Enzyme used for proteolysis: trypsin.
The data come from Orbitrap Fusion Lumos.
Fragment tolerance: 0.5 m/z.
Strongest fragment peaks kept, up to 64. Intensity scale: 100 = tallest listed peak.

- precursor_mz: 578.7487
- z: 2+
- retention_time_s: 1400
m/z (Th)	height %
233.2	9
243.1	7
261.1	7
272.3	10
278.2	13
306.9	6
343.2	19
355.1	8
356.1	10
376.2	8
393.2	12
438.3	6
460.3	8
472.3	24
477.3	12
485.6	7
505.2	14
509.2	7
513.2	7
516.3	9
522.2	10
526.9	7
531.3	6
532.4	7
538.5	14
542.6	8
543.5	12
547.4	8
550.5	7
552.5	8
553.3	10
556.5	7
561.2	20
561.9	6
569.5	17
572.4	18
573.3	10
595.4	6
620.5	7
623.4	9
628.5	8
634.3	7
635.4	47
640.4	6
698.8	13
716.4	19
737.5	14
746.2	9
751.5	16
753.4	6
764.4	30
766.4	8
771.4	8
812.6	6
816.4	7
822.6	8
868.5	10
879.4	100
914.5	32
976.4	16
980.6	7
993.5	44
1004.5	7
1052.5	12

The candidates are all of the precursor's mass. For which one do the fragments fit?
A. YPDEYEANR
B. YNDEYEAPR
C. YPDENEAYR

B
Matched fragment ions of the b and y series: 5 for A, 10 for B and 5 for C.

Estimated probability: 0.99
Peaks accounted for: b(2)-NH3 261.1; y(2) 272.3; b(2) 278.2; y(3) 343.2; b(3)-NH3 376.2; b(3) 393.2; y(4) 472.3; b(4)-NH3 505.2; b(4) 522.2; y(5) 635.4; y(6) 764.4; y(7) 879.4; y(8)-NH3 976.4; y(8) 993.5